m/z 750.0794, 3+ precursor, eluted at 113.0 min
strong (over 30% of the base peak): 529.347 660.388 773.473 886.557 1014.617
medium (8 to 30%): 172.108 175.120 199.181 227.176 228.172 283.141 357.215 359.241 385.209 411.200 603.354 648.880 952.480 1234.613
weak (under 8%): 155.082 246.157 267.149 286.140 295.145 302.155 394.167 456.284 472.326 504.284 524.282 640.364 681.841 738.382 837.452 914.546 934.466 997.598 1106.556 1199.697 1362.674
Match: VKEVFFSDPGQQLIMGIIAR, 0.99
PTMs: none
Calculated monoisotopic mass: 2247.2086 Da
Mass error: +3.5 ppm
Source protein: Salivary secreted peptide (100500745, C1PIJ1)
Order not shown by the fragments: V1-K2, F6-S7
Fragment ions: 660.388 is y6; 773.473 is y7; 529.347 is y5; 886.557 is y8; 1014.617 is y9; 952.480 is b8; 283.141 is int PGQ; 411.200 is int PGQQ; 175.120 is y1; 648.880 is y12^2; 357.215 is b3; 1234.613 is b11; 359.241 is y3; 603.354 is b5; 199.181 is int LI-CO; 227.176 is int LI; 228.172 is b2; 456.284 is b4; 640.364 is y12-NH3^2; 504.284 is int KEVF; 681.841 is b12^2; 246.157 is y2; 1106.556 is b10; 267.149 is int FF-CO; 302.155 is int IMG; 997.598 is y9-NH3; 472.326 is y4; 1362.674 is b12; 1199.697 is y11; 155.082 is int PG; 524.282 is int PGQQL; 934.466 is b8-H2O; 738.382 is b13^2; 837.452 is b7; 295.145 is int FF

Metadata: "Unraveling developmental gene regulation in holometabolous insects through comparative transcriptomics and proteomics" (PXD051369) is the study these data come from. The analysed material came from Bombyx mori. Conditions of this sample: material: whole animal; time: pupa, day 3 post-pupation; stage: pupa. Cleavage enzyme: trypsin. Instrument: Orbitrap Exploris 480, HCD.